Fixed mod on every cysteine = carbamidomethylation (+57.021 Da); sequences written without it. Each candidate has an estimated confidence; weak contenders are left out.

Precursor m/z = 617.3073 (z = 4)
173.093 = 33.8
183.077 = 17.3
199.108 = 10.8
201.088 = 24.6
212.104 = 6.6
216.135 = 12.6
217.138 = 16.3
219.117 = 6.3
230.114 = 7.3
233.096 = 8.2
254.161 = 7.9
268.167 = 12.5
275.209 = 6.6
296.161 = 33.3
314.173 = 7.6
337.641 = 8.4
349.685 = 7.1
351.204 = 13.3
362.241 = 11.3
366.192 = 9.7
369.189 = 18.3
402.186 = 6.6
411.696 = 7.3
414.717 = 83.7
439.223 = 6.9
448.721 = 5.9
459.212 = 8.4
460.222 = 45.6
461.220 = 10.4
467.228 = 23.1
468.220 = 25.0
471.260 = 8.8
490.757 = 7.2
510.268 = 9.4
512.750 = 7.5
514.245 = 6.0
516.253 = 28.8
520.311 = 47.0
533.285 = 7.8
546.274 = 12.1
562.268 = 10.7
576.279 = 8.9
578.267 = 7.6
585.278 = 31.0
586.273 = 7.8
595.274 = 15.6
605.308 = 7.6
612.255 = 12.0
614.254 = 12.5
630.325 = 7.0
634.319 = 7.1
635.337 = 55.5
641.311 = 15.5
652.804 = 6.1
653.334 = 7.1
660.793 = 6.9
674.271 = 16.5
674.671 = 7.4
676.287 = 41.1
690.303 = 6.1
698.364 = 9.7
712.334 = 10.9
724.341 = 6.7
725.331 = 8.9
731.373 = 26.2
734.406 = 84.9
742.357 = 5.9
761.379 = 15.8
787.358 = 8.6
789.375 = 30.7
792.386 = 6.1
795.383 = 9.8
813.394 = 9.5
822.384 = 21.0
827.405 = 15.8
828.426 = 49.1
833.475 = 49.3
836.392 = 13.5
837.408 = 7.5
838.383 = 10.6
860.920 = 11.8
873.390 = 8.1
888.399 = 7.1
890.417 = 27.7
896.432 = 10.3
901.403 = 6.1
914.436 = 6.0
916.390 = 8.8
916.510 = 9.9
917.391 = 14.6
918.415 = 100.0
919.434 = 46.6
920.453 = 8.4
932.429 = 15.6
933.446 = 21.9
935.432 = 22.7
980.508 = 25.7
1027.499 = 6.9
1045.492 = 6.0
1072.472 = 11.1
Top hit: EALMTTVHAMTATQM[Oxidation]VVDGTSKK
ID confidence: near certain, 99%
Calculated monoisotopic mass: 2465.1964 Da
Precursor mass error: +1.5 ppm
Matched intensity: 27%
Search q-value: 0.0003
Protein match: Glyceraldehyde-3-phosphate dehydrogenase (GAP, D7FSU9)
Residues whose order the peaks leave open: E1-A2, T5-V7, A9-A12, T13-Q14, G19-T20
Peak labels: y2 at 275.209; y3 at 362.241; y5 at 520.311; y6 at 635.337; y7 at 734.406; y8 at 833.475; y9 at 980.508; y9++ at 490.757; y11++ at 605.308; y15++ at 792.386; y16++ at 860.920; y19+++ at 674.671; b2 at 201.088; b3 at 314.173; y9-CH4SO at 916.510; y10-NH3++ at 546.274; b2-H2O at 183.077; b3-H2O at 296.161; a2 at 173.093

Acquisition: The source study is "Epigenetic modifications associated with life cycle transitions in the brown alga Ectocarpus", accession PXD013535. Sample source (organism): Ectocarpus siliculosus. Recorded for this sample: strain: Ec32; material: histones from isolated nuclei; extract: acid-extracted histones, SDS-PAGE gel band, protease digest. For digestion, trypsin was used. The mass spectrometer used was Q Exactive HF-X, with HCD as the fragmentation method.